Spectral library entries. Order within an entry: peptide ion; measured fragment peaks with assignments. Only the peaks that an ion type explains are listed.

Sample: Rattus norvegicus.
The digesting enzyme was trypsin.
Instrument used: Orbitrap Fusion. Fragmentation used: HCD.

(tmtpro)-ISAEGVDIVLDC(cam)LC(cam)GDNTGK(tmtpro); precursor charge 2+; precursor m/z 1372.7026
201.123 -- 3 <internal DI-CO>
229.118 -- 3 <internal DI>
272.124 -- 3 <internal GVD>
274.122 -- 4 <internal C(cam)L>
305.214 -- 57 <tag ion>
328.186 -- 4 <internal VDI>
389.149 -- 5 <internal LDC(cam)>
390.303 -- 48 <a1>
418.298 -- 100 <b1>
451.320 -- 38 <y1>
487.319 -- 5 <b2-H2O>
505.330 -- 40 <b2>
508.341 -- 50 <y2>
548.372 -- 12 <a3>
558.356 -- 8 <b3-H2O>
576.367 -- 28 <b3>
609.388 -- 26 <y3>
677.415 -- 9 <a4>
705.410 -- 40 <b4>
723.431 -- 38 <y4>
762.431 -- 31 <b5>
833.504 -- 11 <a6>
838.458 -- 8 <y5>
861.499 -- 29 <b6>
895.479 -- 28 <y6>
976.526 -- 75 <b7>
1037.499 -- 3 <y7-H2O>
1055.511 -- 13 <y7>
1061.616 -- 4 <a8>
1089.609 -- 26 <b8>
1160.680 -- 4 <a9>
1168.592 -- 6 <y8>
1188.677 -- 21 <b9>
1301.768 -- 3 <b10>
1302.768 -- 4 <b10 iso1>
1311.593 -- 3 <y9-NH3>
1328.624 -- 8 <y9>
1364.200 -- 3 <precursor-NH3++>
1364.695 -- 6 <precursor-NH3++ iso1>
1416.790 -- 8 <b11>
1417.788 -- 8 <b11 iso1>
Match probability: 99%

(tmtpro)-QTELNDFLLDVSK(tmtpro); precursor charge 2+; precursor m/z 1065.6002
120.081 -- 12 <immonium F>
231.097 -- 6 <internal TE>
305.214 -- 60 <tag ion>
343.161 -- 7 <internal LND>
377.146 -- 8 <internal NDF>
405.278 -- 31 <a1>
433.273 -- 100 <b1>
451.320 -- 80 <y1>
490.229 -- 6 <internal LNDF>
506.326 -- 5 <a2>
516.309 -- 5 <b2-H2O>
534.320 -- 33 <b2>
538.352 -- 90 <y2>
635.368 -- 19 <a3>
637.420 -- 85 <y3>
645.351 -- 8 <b3-H2O>
663.363 -- 84 <b3>
748.452 -- 8 <a4>
752.447 -- 47 <y4>
776.447 -- 38 <b4>
865.530 -- 32 <y5>
890.489 -- 18 <b5>
978.613 -- 14 <y6>
988.494 -- 5 <b6-NH3>
989.491 -- 5 <b6-NH3 iso1>
1005.516 -- 69 <b6>
1057.094 -- 8 <precursor-NH3++>
1124.590 -- 7 <a7>
1125.681 -- 17 <y7>
1126.685 -- 17 <y7 iso1>
1135.558 -- 5 <b7-NH3>
1152.584 -- 26 <b7>
1153.587 -- 29 <b7 iso1>
1240.709 -- 5 <y8>
1241.714 -- 7 <y8 iso1>
1265.667 -- 18 <b8>
1378.751 -- 5 <b9>
1493.777 -- 10 <b10>
Match probability: 99%